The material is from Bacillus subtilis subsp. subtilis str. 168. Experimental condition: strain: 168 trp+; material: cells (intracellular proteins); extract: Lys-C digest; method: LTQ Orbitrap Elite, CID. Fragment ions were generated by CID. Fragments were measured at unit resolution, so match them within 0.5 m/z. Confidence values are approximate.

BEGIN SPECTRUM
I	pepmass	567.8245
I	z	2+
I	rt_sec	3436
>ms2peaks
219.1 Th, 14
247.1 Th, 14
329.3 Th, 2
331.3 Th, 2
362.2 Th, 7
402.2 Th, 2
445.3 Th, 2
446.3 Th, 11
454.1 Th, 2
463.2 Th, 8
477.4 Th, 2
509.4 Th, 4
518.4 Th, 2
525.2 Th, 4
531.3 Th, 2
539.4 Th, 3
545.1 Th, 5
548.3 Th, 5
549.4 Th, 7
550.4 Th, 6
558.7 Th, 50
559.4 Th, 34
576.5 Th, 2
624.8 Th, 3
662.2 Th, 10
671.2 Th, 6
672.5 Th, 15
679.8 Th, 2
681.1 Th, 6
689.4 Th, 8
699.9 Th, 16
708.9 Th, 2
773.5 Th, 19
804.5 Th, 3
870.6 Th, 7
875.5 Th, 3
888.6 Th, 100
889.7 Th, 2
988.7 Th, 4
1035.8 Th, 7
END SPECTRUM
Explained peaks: y3 +ALK = 331.3, y4 +D = 446.3, y5 +L = 559.4, y6 +I = 672.5, y7 +T = 773.5, y8 +D = 888.6, y9 +F = 1035.8, b2 +VF = 247.1, b3 +D = 362.2, b4 +T = 463.2, b5 +I = 576.5, b6 +L = 689.4, b7 +D = 804.5, b8 +A = 875.5, b9 +L = 988.7, y8-H2O = 870.6, b4-H2O = 445.3, a2 = 219.1, a5 = 548.3, precursor-H2O^2 = 558.7, y8+i = 889.7
Proposed peptide: VFDTILDALK - 0.99
Modifications: none; Chemical formula: C53H87N11O16; Calculated monoisotopic mass: 1133.6332 Da; Share of listed intensity explained: 78%; Backbone bonds with an ion: 9 of 9; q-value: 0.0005; From protein: DNA-binding protein HU 1 (hbs, P08821); Position in protein: 28-37; Taxon: Bacillus subtilis; Observed mass: 1133.634 Da; Cleavage: one end was not made by the enzyme